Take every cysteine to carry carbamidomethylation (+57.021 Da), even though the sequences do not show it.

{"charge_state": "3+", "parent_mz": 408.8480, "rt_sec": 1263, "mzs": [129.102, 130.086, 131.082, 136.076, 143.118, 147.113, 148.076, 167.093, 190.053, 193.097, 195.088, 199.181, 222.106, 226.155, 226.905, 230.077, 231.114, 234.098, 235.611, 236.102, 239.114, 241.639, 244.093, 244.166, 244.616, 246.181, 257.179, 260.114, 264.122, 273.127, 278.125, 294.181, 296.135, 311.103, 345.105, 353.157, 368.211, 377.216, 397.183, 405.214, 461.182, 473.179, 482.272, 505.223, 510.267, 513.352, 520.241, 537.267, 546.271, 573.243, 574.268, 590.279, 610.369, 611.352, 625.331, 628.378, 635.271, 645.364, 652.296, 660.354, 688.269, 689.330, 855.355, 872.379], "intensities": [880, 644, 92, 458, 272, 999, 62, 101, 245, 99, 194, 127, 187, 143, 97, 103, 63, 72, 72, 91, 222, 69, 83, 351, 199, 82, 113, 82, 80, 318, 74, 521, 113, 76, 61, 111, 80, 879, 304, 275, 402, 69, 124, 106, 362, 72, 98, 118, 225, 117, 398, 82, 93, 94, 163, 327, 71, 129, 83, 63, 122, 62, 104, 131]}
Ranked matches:
- GGTHGYDNEFK, probability 0.99
Elemental formula: C53H73N15O19 | Monoisotopic mass: 1223.5207 Da | Observed mass: 1223.522 Da
Peak labels:
- y1-H2O, 129.10
- y1-NH3, 130.09
- Y immonium, 136.08
- y1, 147.11
- internal GTH-H2O, 278.13
- y2, 294.18
- internal GTH, 296.14
- b4, 353.16
- y3-H2O, 405.21
- internal HGYD, 473.18
- y8++, 505.22
- y4-NH3, 520.24
- y4, 537.27
- b6, 573.24
- y5-NH3, 635.27
- y5, 652.30
- b7, 688.27
- y7-NH3, 855.36
- y7, 872.38

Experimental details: Proteins were cut into peptides with trypsin. Instrument = Orbitrap Exploris 480; fragmentation = HCD.